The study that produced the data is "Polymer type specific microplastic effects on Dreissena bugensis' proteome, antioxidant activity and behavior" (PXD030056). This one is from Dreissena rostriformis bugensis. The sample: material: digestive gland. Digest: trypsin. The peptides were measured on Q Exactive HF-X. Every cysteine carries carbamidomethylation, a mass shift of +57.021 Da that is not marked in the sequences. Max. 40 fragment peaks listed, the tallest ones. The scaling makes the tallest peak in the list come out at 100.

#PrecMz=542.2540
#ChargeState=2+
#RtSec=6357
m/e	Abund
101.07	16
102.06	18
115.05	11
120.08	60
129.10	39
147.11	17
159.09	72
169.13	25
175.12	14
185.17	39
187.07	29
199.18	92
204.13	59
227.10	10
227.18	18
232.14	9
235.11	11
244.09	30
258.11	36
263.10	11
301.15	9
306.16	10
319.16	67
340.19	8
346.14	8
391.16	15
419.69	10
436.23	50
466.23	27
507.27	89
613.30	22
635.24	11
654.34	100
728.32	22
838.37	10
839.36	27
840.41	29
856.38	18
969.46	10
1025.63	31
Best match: GGEWFAGFGR
Assignment confidence: very high
Close rivals: -
Monoisotopic mass: 1082.4934 Da
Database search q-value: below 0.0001
Order not fixed by the main ion series: G7-F8
Peak annotations: immonium E = 102.06, b2 = 115.05, immonium F = 120.08, immonium W = 159.09, y1 = 175.12, GE internal = 187.07, y2 = 232.14, b3 = 244.09, y6-NH3^2+ = 319.16, y4 = 436.23, y5 = 507.27, y6 = 654.34, y7 = 840.41, y8 = 969.46